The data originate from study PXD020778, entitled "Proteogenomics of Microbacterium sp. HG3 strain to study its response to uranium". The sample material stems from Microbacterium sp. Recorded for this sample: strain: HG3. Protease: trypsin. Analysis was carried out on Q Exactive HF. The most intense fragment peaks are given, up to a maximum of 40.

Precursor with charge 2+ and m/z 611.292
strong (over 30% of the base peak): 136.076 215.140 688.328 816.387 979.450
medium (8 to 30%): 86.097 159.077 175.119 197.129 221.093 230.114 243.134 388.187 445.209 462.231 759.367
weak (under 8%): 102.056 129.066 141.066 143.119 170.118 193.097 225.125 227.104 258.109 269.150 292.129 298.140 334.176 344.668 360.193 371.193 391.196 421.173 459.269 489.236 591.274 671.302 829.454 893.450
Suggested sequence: ELYGAPEASER
Reliability: almost certain
Lower-ranked matches: none close
Modified residues: none; Molecular formula: C52H80N14O20; Matched intensity: 90%; Bond coverage: 8 of 10; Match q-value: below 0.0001
Fragment assignments: 86.097 imm L/I | 102.056 a1 | 129.066 internal GA | 136.076 imm Y | 141.066 internal AS-H2O | 159.077 internal AS | 175.119 y1 | 193.097 internal YG-CO | 215.140 a2 | 221.093 internal YG | 225.125 b2-H2O | 227.104 internal PE | 243.134 b2 | 292.129 internal YGA | 298.140 internal APE | 334.176 internal LYG | 344.668 y6^2 | 388.187 b3-H2O | 391.196 y3 | 445.209 b4-H2O | 462.231 y4 | 591.274 y5 | 671.302 y6-NH3 | 688.328 y6 | 759.367 y7 | 816.387 y8 | 979.450 y9